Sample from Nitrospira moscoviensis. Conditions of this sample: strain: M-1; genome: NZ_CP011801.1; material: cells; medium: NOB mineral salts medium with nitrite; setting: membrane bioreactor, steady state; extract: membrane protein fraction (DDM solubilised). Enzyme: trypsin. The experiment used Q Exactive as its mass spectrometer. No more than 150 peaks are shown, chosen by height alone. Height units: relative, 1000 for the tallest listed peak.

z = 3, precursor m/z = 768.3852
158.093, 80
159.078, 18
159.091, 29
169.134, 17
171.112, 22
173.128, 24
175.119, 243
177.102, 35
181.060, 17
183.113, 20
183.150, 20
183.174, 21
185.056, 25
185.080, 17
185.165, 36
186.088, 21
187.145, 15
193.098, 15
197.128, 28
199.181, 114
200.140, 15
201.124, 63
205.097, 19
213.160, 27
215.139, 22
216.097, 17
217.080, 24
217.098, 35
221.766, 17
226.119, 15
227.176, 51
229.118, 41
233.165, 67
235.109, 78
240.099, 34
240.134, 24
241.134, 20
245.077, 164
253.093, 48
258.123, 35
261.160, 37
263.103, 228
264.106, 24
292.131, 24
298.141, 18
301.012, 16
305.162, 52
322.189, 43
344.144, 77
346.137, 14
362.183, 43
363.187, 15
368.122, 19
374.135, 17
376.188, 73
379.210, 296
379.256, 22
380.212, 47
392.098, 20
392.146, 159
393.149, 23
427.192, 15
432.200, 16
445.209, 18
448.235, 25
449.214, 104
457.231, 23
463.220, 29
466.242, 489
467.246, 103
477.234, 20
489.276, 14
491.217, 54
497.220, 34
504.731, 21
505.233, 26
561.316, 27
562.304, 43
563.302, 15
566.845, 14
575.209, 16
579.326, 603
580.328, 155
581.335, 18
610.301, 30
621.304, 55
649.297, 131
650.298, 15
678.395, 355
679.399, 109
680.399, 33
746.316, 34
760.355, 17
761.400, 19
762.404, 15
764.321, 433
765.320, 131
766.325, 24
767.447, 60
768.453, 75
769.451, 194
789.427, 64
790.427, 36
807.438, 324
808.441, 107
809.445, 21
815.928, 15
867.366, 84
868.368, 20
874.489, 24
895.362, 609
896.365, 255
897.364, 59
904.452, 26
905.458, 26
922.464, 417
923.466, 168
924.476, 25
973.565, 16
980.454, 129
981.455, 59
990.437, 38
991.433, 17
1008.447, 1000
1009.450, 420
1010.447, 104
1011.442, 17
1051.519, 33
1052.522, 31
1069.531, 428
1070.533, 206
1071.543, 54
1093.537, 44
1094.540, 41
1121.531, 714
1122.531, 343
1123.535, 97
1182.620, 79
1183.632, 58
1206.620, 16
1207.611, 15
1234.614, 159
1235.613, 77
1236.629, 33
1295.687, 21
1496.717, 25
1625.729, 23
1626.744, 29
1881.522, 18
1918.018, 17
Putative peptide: [Gln->pyro-Glu]-QLTADHDMLLIFDEVISGFR [99%]
Elemental formula: C104H159N25O32S | Precursor mass error: +1.5 ppm | Share of listed intensity explained: 90% | Organism: Nitrospira moscoviensis | Residues whose order the peaks leave open: Q1-H6
Peak assignments: 1008.447 b9, 1121.531 b10, 895.362 b8, 579.326 y5, 466.242 y4, 764.321 b7, 1069.531 y9, 1009.450 b9 isotope, 922.464 y8, 678.395 y6, 1122.531 b10 isotope, 807.438 y7, 379.210 y3, 896.365 b8 isotope, 175.119 y1, 263.103 int FD, 1070.533 y9 isotope, 923.466 y8 isotope, 245.077 int DE, 392.146 int FDE, 1234.614 b11, 580.328 y5 isotope, 649.297 b6, 765.320 b7 isotope, 980.454 a9, 199.181 int LL-CO, 679.399 y6 isotope, 808.441 y7 isotope, 449.214 y4-NH3, 1010.447 b9 2nd isotope, 467.246 y4 isotope, 1123.535 b10 2nd isotope, 867.366 a8, 158.093 y1-NH3, 1182.620 y10, 235.109 int FD-CO, 344.144 int DEV, 1235.613 b11 isotope, 376.188 int IFD, 233.165 int IF-CO, 789.427 y7-H2O, 201.124 int IS, 981.455 a9 isotope, 897.364 b8 2nd isotope, 1183.632 y10 isotope, 621.304 a6, 1071.543 y9 2nd isotope, 491.217 int FDEV, 305.162 y2-NH3, 227.176 int LL, 253.093 int DH, 380.212 y3 isotope, 1093.537 a10, 562.304 y5-NH3, 362.183 y3-NH3, 322.189 y2, 229.118 int EV, 1094.540 a10 isotope, 990.437 b9-H2O, 261.160 int IF, 790.427 y7-H2O isotope, 185.165 int VI-CO, 177.102 int GF-CO, 746.316 b7-H2O, 497.220 int HDML, 1051.519 y9-H2O, 680.399 y6 2nd isotope, 1052.522 y9-H2O isotope, 197.128 a2, 561.316 y5-H2O, 213.160 int VI, 505.233 int IFDE, 904.452 y8-H2O, 905.458 y8-H2O isotope, 924.476 y8 2nd isotope, 448.235 y4-H2O, 1496.717 b13, 766.325 b7 2nd isotope, 217.080 int DE-CO, 173.128 int IS-CO, 264.106 int FD isotope, 292.131 int SGF, 393.149 int FDE isotope, 457.231 int DEVI, 215.139 int LT, 809.445 y7 2nd isotope, 504.731 b9 2+, 183.113 int IS-H2O, 868.368 a8 isotope, 205.097 int GF, 368.122 int DHD, 581.335 y5 2nd isotope, 991.433 b9-H2O isotope, 1011.442 b9 3rd isotope, 374.135 int FDE-H2O, 1206.620 a11, 563.302 y5-NH3 isotope, 650.298 b6 isotope, 363.187 y3-NH3 isotope, 187.145 int LT-CO